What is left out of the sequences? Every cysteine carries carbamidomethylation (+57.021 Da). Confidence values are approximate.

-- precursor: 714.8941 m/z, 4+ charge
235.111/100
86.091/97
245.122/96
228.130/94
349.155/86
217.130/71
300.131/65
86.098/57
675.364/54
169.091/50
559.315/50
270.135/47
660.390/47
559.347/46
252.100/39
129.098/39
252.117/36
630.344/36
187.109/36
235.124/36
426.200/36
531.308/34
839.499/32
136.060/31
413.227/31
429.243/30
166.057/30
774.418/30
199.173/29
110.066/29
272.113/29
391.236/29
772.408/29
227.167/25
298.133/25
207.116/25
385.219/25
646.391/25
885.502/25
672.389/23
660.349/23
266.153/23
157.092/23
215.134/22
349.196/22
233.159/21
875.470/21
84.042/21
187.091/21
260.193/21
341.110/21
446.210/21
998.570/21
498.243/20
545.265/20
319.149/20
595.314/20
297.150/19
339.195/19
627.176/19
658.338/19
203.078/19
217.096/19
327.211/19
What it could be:
- LNVPHNPIIPFIEGDGIGVDVTPAMLK [90%]
Mods: none | Intensity explained: 18% | Backbone bonds with an ion: 9 of 26 | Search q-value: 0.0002 | Order not fixed by the main ion series: L1-N2, V3-N6, P10-G14, D15-T22, P23-A24, L26-K27
What each peak is:
260.193,y2+
391.236,y3+
559.315,y5+
658.338,y13++
228.130,b2+
675.364,b6+
772.408,b7+
885.502,b8+
998.570,b9+
86.098,immonium L/I

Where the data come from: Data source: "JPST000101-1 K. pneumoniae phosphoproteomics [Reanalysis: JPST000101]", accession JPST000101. Origin (species): Klebsiella pneumoniae. The sample: extract: phosphopeptide enrichment. Digestion was done with trypsin. What were the spectra measured on? TripleTOF 5600.